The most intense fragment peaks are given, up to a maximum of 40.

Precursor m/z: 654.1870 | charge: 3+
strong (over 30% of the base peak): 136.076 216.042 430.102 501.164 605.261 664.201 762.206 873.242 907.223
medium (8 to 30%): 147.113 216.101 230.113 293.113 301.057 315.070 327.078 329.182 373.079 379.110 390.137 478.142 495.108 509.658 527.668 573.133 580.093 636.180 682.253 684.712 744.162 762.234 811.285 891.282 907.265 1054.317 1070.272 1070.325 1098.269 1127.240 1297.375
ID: Y[+79.9663]GEYAY[+79.9663]Y[+79.9663]EYEY[+79.9663]K [tentative]; else Y[+79.9663]GEY[+79.9663]AYY[+79.9663]EYEY[+79.9663]K [speculative]; else Y[+79.9663]GEYAY[+79.9663]YEY[+79.9663]EY[+79.9663]K [speculative]
Measured neutral mass: 1959.539 Da
Peaks accounted for for the leading candidate:
imm. Y	136.076
y1	147.113
a1	216.042
internal-EY	293.113
b2	301.057
internal-Y[+79.9663]E	373.079
y2	390.137
b3	430.102
y6++	527.668
b5	664.201
y4	682.253
y5	811.285
b6	907.223
y6	1054.317
y7	1297.375

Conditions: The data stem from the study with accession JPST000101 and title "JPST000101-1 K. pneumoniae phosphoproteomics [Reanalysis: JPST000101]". Sample from Klebsiella pneumoniae. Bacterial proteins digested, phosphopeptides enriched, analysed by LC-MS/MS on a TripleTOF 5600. Sample conditions: extract: phosphopeptide enrichment. Digestion of the proteins employed trypsin. MS used: TripleTOF 5600.